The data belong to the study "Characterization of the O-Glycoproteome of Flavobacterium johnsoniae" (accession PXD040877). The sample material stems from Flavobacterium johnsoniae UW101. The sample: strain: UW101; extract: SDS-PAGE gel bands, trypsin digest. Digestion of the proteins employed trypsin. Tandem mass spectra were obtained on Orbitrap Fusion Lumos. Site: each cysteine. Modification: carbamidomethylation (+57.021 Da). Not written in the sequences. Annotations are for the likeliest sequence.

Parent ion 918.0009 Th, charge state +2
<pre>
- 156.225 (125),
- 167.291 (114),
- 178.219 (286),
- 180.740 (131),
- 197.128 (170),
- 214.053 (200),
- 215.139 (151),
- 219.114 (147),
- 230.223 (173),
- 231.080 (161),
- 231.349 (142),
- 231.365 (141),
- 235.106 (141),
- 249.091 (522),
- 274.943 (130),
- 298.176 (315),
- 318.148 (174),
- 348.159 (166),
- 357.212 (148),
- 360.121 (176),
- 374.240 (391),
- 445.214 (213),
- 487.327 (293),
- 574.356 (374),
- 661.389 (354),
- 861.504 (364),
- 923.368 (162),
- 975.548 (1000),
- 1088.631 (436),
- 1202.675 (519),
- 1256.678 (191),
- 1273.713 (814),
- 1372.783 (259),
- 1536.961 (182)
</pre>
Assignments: y3 374.240, y4 487.327, y5 574.356, y6 661.389, y8 861.504, y9 975.548, y10 1088.631, y11 1202.675, y12 1273.713, y13 1372.783, b2 215.139, y3-NH3 357.212, y12-NH3 1256.678, b2-H2O 197.128, b3-H2O 298.176, b4-H2O 445.214, TM[Oxidation]-H2O internal 231.080, TM[Oxidation] internal 249.091, M[Oxidation]VA internal 318.148, TM[Oxidation]V internal 348.159
Assignment: LTTM[Oxidation]VANINSLSSLNIK - 0.99
Modified residues: oxidation on M4
Matched intensity: 76%
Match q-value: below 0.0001
Protein: Secretion system C-terminal sorting domain-containing protein (Fjoh_1188, A5FKP5)
Organism: Flavobacterium johnsoniae
Observed mass: 1833.987 Da
Stretches of unproven order: L1-T2, T3-M4, S10-L11, N15-K17